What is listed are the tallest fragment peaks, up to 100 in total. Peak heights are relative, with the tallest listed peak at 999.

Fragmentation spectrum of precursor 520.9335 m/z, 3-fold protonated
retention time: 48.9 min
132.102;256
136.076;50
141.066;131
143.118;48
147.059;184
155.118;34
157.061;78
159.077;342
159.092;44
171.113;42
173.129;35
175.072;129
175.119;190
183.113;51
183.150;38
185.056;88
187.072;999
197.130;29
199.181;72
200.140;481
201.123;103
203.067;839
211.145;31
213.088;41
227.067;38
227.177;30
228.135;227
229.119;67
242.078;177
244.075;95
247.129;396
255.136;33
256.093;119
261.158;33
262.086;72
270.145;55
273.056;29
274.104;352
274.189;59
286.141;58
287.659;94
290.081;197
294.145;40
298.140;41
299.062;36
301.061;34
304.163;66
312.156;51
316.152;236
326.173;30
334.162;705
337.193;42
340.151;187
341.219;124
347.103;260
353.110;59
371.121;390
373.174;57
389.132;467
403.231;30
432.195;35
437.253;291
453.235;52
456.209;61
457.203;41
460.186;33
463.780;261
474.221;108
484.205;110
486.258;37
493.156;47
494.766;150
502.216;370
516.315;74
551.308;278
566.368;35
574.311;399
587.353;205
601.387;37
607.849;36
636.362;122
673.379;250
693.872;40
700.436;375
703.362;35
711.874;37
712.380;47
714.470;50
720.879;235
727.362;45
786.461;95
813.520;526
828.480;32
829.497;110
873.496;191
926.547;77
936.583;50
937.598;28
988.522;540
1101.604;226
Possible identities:
1. C(+71.04)DGLIDSLVHYVR (90%)
Elemental formula: C68H109N19O21S; Calculated mass: 1559.7766 Da; Mass error: +1.3 ppm; Share of listed intensity explained: 28%; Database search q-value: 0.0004; Protein match: Plakophilin-2 (PKP2, Q99959); Position in protein: 579-591; Taxon: Homo sapiens; Measured neutral mass: 1559.779 Da; Order taken from the database: none
Peak annotations:
136.076 imm. Y
147.059 a1
175.119 y1
262.086 a2
274.189 y2
286.141 int. DGL
287.659 y4++
290.081 b2
298.140 int. IDS-H2O
316.152 int. IDS
337.193 y5++
347.103 b3
432.195 a4
437.253 y3
460.186 b4
486.258 y8-NH3++
494.766 y8++
551.308 y9++
574.311 y4
607.849 y10++
636.362 y11++
673.379 y5
693.872 y12++
786.461 y6
873.496 y7
988.522 y8
1101.604 y9

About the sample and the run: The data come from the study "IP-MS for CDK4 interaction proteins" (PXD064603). The analysed material came from Homo sapiens. Sample conditions: strain: HEK-293T; material: cells; genotype: Flag-CDK4 overexpression; treatment: anti-Flag immunoprecipitation; time: 48 h after transfection; extract: Flag M2-agarose pull-down, SDS-PAGE. The digestion used trypsin. Run on Orbitrap Fusion Lumos, fragmented with HCD.